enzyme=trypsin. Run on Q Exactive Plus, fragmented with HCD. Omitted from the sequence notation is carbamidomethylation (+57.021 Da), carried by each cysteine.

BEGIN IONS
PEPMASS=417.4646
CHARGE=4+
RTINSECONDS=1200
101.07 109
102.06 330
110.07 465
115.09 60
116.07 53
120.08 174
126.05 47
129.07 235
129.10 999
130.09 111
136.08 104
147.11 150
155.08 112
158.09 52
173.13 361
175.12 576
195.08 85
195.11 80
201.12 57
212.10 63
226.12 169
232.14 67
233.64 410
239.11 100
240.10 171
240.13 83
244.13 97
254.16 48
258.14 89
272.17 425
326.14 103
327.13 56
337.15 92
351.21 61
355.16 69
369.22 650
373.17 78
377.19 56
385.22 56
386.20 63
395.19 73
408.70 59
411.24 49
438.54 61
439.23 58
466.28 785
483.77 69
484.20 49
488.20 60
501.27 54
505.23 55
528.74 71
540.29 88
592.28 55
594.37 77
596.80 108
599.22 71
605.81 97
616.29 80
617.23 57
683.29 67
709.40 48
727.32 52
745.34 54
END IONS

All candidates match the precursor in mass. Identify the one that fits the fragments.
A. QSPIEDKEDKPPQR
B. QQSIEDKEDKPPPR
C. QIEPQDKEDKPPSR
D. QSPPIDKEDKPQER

B: QQSIEDKEDKPPPR. The b and y ions that match come to 1 for A, 9 for B, 1 for C and 1 for D.

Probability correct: 99%
Peak identities:
- 101.07: a1
- 102.06: imm. E
- 158.09: y1-17
- 173.13: SI-28 internal
- 175.12: y1
- 195.11: PP internal
- 201.12: SI internal
- 233.64: y4(2+)
- 239.11: b2-18
- 240.10: b2-17
- 240.13: KE-18 internal
- 244.13: DK internal
- 254.16: y2-18
- 258.14: KE internal
- 272.17: y2
- 326.14: b3-18
- 327.13: b3-17
- 351.21: y3-18
- 355.16: EDK-18 internal
- 369.22: y3
- 373.17: EDK internal
- 439.23: b4-18
- 466.28: y4
- 483.77: y8(2+)
- 488.20: DKED internal
- 501.27: KEDK internal
- 592.28: b10-18(2+)
- 594.37: y5
- 596.80: y10-18(2+)
- 605.81: y10(2+)
- 683.29: b6-18
- 709.40: y6